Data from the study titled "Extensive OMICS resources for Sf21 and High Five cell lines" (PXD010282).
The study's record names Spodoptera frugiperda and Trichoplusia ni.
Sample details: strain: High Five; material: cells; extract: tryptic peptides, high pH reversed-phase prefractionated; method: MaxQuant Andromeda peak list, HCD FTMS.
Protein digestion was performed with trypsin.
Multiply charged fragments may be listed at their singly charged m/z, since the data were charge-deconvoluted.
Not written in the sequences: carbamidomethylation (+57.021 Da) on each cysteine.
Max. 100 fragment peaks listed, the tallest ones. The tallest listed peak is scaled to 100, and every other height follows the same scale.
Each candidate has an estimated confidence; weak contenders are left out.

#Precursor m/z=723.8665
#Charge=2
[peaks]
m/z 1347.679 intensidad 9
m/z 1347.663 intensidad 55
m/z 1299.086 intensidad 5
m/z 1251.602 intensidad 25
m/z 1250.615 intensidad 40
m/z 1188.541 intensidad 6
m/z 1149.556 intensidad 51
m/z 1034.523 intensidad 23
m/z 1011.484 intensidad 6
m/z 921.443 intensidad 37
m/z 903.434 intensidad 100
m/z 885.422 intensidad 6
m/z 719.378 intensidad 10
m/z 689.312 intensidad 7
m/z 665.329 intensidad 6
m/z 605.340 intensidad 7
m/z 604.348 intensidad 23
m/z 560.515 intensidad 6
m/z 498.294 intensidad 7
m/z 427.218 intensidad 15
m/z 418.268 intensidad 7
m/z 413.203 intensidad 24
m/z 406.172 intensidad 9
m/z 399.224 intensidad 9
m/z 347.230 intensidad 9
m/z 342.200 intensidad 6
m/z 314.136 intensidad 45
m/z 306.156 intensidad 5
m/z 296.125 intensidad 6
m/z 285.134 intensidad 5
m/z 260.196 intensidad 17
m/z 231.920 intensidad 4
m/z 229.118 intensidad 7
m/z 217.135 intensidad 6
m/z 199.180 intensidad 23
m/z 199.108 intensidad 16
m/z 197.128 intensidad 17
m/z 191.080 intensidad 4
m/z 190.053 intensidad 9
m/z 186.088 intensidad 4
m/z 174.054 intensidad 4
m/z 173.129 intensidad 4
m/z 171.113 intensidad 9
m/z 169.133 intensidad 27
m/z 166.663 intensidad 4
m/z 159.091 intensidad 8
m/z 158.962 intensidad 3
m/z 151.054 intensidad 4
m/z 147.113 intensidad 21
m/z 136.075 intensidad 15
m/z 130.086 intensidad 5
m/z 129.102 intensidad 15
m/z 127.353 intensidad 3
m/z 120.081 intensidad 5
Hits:
1) VPTDLW[Oxidation]DWASLK - 0.90
Modified residues: oxidation on W6 | Calculated mass: 1445.7191 Da | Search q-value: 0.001
Peak assignments: y1-H2O = 129.102 | y1-NH3 = 130.086 | y1 = 147.113 | immonium W = 159.091 | a2 = 169.133 | int(PT-CO) = 171.113 | b2 = 197.128 | int(PT) = 199.108 | int(DL) = 229.118 | y2 = 260.196 | int(PTD-H2O) = 296.125 | int(PTD) = 314.136 | y3 = 347.230 | b4 = 413.203 | y4 = 418.268 | int(PTDL) = 427.218 | y5 = 604.348 | y11-H2O^2 = 665.329 | y6 = 719.378 | y7-H2O = 903.434 | y7 = 921.443 | y8 = 1034.523 | y9 = 1149.556 | y10 = 1250.615 | y11 = 1347.663